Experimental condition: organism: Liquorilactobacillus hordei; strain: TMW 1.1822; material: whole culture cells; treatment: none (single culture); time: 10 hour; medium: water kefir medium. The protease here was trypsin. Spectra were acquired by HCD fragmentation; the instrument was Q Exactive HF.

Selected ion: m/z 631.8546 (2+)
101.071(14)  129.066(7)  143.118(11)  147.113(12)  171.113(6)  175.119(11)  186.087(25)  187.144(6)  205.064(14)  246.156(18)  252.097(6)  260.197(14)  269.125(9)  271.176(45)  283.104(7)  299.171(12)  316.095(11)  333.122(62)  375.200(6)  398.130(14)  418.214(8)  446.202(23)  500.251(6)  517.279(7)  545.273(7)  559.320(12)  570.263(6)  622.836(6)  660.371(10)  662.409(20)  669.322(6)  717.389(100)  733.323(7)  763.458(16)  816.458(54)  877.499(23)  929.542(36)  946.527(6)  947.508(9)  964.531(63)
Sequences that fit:
1. AGGLSNTSTTILK, 90%
PTMs: none; Backbone bonds with an ion: 8 of 12; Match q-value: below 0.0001; Protein: Histidine phosphatase family protein (BSQ49_07400, A0A3S6QPT7); Location: 177-189; Taxon: Liquorilactobacillus hordei; Measured neutral mass: 1261.695 Da; Residues the ladder does not order: A1-G2, S8-I11
Fragment assignments:
  964.531 y9
  271.176 a4
  186.087 b3
  877.499 y8
  662.409 y6
  763.458 y7
  101.071 a2
  260.197 y2
  299.171 b4
  147.113 y1
  947.508 y9-NH3
  129.066 b2
  500.251 b6
  946.527 y9-H2O
Likely co-fragmented peptide: M(ox)GQLVGTIAAER (2+), giving y1 175.119, b2 205.064, b3 333.122, y3 375.200, b5 545.273, y5 559.320, y6 660.371, y7 717.389, y8 816.458, y9 929.542